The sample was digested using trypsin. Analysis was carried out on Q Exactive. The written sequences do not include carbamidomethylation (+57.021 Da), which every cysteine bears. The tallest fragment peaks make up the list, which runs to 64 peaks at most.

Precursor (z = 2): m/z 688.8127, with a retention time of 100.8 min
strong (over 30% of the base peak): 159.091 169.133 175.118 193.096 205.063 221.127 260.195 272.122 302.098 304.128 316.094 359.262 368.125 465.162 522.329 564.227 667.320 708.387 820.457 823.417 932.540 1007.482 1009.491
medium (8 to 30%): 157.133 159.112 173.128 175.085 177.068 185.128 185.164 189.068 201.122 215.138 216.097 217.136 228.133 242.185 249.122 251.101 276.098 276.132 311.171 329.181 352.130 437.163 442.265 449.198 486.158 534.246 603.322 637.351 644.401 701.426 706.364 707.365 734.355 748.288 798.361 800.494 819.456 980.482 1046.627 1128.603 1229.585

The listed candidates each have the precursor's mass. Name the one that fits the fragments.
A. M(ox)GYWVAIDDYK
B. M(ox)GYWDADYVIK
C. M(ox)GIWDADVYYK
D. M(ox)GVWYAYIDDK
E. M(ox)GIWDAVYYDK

The answer is B, M(ox)GYWDADYVIK. The counts of b and y ions that match are 5 for A, 10 for B, 2 for C, 3 for D and 2 for E.

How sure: 99%
Assignments:
ion	m/z
Imm-W	159.091
a2	177.068
b2	205.063
y2-H2O	242.185
y2	260.195
DAD internal	302.098
b3-CH4SO	304.128
y3	359.262
b3	368.125
ADYV internal	449.198
DADY internal	465.162
y4	522.329
y5	637.351
y6	708.387
y7	823.417
y8	1009.491
y10	1229.585